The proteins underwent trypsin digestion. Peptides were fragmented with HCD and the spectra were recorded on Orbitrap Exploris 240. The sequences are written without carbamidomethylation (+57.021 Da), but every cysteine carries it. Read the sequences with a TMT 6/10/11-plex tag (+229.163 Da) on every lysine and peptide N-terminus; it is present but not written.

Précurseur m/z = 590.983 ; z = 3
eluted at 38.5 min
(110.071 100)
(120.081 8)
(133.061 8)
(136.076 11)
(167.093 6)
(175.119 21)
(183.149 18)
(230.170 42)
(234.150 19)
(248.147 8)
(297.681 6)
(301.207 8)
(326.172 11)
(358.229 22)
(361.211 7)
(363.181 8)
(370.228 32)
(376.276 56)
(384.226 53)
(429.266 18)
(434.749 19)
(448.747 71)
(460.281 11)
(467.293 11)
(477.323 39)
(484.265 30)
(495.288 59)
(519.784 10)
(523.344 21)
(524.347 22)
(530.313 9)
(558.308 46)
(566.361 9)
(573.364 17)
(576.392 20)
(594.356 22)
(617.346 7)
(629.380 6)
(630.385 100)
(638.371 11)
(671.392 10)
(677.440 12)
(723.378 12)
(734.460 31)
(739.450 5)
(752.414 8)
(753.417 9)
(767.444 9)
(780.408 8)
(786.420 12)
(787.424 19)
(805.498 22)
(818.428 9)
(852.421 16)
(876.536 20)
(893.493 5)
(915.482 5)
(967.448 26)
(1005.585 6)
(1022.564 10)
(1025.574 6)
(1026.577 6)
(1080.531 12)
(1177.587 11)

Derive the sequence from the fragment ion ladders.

Converting the precursor at m/z 590.983 (3+) to neutral mass gives 1769.927 Da.

For the y series, read from the C-terminus and start from water plus a proton (19.018):
y1 175.119: +156.101 = R
y? 723.378: +548.259 = residues not identified by this step
y? 852.421: +129.043 = E
y? 967.448: +115.027 = D
y? 1080.531: +113.083 = L/I
y? 1177.587: +97.056 = P
From the end of the y ladder to the whole peptide (MH+): 593.35 = residues not identified by this step

We read the b series from the N-terminus, starting from a proton (1.007):
b1 358.229: +357.222 = Q with the terminal +229.16
b2 495.288: +137.059 = H
b3 594.356: +99.068 = V

What the steps support is QHVPLDE[548.259]R; they leave the rest open. I and L are not distinguished.

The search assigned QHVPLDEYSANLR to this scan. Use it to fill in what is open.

548.259: YSANL, 548.259 by calculation
Total: 1769.926 Da calculated, 1769.927 Da from the precursor.

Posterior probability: 99%
Fragment assignments:
- 175.119: y1
- 723.378: y6
- 852.421: y7
- 967.448: y8
- 1080.531: y9
- 1177.587: y10
- 358.229: b1
- 495.288: b2
- 248.147: b2²⁺
- 594.356: b3
- 297.681: b3²⁺
- 467.293: a2
- 566.361: a3
- 326.172: internal-PLD
- 110.071: immonium H
- 136.076: immonium Y
- 230.170: cleaved tag
Likely also present: AQEIDQTNDFK, 3+, precursor 589.65. Ions: y1 376.276, b2 429.266, y2 523.344, b3 558.308, y3 638.371, b4 671.392, y4 752.414, b5 786.420